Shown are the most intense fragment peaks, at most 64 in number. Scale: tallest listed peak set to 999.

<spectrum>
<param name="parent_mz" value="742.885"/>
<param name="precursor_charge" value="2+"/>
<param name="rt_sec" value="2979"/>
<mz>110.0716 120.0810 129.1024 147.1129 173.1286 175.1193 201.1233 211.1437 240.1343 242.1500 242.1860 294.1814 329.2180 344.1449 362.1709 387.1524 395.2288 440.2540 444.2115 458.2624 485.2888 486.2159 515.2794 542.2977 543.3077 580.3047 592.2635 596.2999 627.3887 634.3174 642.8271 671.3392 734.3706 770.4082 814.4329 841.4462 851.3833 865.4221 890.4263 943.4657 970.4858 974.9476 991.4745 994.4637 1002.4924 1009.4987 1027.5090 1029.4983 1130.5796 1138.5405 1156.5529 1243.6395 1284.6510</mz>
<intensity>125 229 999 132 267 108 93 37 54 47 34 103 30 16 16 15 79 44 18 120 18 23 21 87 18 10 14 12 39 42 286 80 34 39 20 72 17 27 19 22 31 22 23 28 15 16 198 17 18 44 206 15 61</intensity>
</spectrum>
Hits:
* SLKEGEAVEFTFK (0.99)
Modified residues: none; Chemical formula: C68H105N15O22; Calculated monoisotopic mass: 1483.7559 Da; Cleavages seen: 11 of 12; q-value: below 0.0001; Protein: Protein lin-28 homolog A (Lin28a, Q8K3Y3); Location: 86-98; Protein's organism: Mus musculus; Measured neutral mass: 1483.755 Da
Fragment annotation:
m/z 129.1024: y1-H2O
m/z 642.8271: y11^2
m/z 173.1286: a2
m/z 120.0810: immonium F
m/z 1156.5529: y10
m/z 1027.5090: y9
m/z 147.1129: y1
m/z 458.2624: b4
m/z 294.1814: y2
m/z 201.1233: b2
m/z 542.2977: y4
m/z 671.3392: y5
m/z 395.2288: y3
m/z 841.4462: y7
m/z 1284.6510: y11
m/z 440.2540: b4-H2O
m/z 1138.5405: y10-H2O
m/z 634.3174: y11-NH3^2
m/z 770.4082: y6
m/z 734.3706: prec-NH3^2
m/z 242.1860: int LK
m/z 970.4858: y8
m/z 329.2180: b3
m/z 943.4657: b9
m/z 515.2794: b5
m/z 814.4329: b8
m/z 444.2115: int KEGE
m/z 1009.4987: y9-H2O
m/z 387.1524: int EGEA
m/z 596.2999: b11^2

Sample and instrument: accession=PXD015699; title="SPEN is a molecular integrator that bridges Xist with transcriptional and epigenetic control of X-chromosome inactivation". Source organism: Mus musculus. Experimental condition: material: nuclear extract; extract: GFP-trap immunoprecipitate. Protease: trypsin. Instrument: Q Exactive HF-X; fragmentation: HCD.